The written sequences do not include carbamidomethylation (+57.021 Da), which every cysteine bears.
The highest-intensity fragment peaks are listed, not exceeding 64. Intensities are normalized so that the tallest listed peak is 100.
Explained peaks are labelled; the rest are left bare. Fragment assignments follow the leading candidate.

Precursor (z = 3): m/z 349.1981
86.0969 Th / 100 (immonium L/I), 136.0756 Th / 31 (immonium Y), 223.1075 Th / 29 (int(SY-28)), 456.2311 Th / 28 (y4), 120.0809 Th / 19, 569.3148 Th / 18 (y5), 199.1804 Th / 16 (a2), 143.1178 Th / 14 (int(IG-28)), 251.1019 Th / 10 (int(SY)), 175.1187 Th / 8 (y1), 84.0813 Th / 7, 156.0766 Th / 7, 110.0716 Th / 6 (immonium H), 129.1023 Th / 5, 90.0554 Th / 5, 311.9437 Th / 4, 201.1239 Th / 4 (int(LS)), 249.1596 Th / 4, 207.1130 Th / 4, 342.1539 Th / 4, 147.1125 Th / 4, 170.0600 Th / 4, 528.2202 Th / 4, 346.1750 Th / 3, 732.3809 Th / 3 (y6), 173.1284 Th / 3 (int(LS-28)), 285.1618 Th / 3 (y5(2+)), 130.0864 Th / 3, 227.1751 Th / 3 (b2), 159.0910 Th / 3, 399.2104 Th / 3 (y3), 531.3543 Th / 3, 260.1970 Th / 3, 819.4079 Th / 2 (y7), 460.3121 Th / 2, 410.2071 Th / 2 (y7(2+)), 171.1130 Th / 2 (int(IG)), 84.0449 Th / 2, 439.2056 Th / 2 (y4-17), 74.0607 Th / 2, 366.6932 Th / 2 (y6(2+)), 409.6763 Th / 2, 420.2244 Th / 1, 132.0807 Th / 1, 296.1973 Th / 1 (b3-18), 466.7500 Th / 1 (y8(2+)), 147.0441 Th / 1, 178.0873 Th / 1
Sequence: ILSYIGSHR
How sure: 99%
Runners-up: none found
PTMs: none
Mass error: +0.8 ppm
Share of listed intensity explained: 75%
Species: Homo sapiens
Order not shown by the fragments: S7-H8

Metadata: Organism: Homo sapiens. Cleaved with trypsin. The peptide ions were fragmented by HCD.